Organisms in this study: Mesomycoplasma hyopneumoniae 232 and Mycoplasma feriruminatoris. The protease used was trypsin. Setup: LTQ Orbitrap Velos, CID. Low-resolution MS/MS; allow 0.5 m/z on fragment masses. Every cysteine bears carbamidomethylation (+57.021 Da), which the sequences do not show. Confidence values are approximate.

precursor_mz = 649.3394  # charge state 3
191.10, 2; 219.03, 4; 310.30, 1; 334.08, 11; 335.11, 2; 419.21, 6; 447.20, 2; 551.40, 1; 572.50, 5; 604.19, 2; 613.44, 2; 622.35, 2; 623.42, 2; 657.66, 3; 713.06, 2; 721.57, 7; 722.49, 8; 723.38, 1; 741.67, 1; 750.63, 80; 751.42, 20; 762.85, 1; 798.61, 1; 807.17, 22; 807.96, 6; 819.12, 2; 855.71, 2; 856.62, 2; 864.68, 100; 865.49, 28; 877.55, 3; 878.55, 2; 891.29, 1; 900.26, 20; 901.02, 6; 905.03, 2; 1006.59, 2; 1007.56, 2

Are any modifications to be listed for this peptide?
The answer is no.

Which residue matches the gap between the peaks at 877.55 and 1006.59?
They sit 129.04 apart, and that matches glutamate (E) (residue mass 129.04).

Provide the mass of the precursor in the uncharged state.
A neutral mass of 1944.996 Da follows from (m/z − 1.00728) × 3.

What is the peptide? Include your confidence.
FADIGEGLHEGVVAQIYK
Estimated confidence: 0.99

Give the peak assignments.
191.10 -> a2, 219.03 -> b2, 334.08 -> b3, 419.21 -> a4, 447.20 -> b4, 572.50 -> y10^2, 613.44 -> b12^2, 622.35 -> y5, 657.66 -> y12^2, 750.63 -> y14^2, 807.17 -> y15^2, 864.68 -> y16^2, 877.55 -> y8, 900.26 -> y17^2 or b17^2, 1006.59 -> y9, 1007.56 -> y9 M+1

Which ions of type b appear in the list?
b2, b3, b4 and b12.

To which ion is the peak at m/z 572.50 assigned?
At m/z 572.50 the ion is y10^2, which denotes the last 10 residues (HEGVVAQIYK), charge 2+.